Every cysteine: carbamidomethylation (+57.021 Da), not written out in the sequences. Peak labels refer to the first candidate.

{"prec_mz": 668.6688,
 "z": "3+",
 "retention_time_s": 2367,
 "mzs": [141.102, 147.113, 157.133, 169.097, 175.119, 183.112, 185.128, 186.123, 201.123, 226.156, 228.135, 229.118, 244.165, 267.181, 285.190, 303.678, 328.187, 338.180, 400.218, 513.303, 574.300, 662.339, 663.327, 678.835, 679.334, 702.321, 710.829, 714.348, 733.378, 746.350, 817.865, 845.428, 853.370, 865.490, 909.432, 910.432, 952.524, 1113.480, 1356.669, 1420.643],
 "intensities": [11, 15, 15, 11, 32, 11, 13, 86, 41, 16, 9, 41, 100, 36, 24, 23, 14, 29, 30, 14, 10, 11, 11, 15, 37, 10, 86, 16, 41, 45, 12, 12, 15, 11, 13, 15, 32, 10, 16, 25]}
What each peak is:
ion	m/z
y1	147.113
internal-IA-CO	157.133
b2-NH3	169.097
internal-IA	185.128
b2	186.123
internal-DI-CO	201.123
y2-H2O	226.156
internal-DI	229.118
y2	244.165
b3-H2O	267.181
b3	285.190
internal-VDI	328.187
b4	400.218
b5	513.303
y12-CH4SO^2	678.835
y12-NH3^2	702.321
y12^2	710.829
y13-CH4SO^2	714.348
y13^2	746.350
y7	909.432
y7 iso1	910.432
y12	1420.643
Possible peptides: {"GKVDIAPGGYHFM[+15.9949]LEEPK": "90%"}
PTMs: oxidation on M13; Formula: C91H138N22O27S; Theoretical neutral mass: 2002.9822 Da; Share of listed intensity explained: 67%; Backbone bonds with an ion: 8 of 17; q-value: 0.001

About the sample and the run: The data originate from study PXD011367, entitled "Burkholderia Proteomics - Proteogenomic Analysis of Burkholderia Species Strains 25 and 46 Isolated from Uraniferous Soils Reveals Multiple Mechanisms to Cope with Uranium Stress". The origin of the sample is Burkholderia sp. H5.7(2011). Conditions of this sample: strain: SRS-46; genome: SAMN08567954; material: cells; treatment: untreated (no uranium); dose: 0 µM uranium; time: 1 day; medium: 4 M medium with 0.04% yeast extract. Cleaved with trypsin. Instrument used: Q Exactive.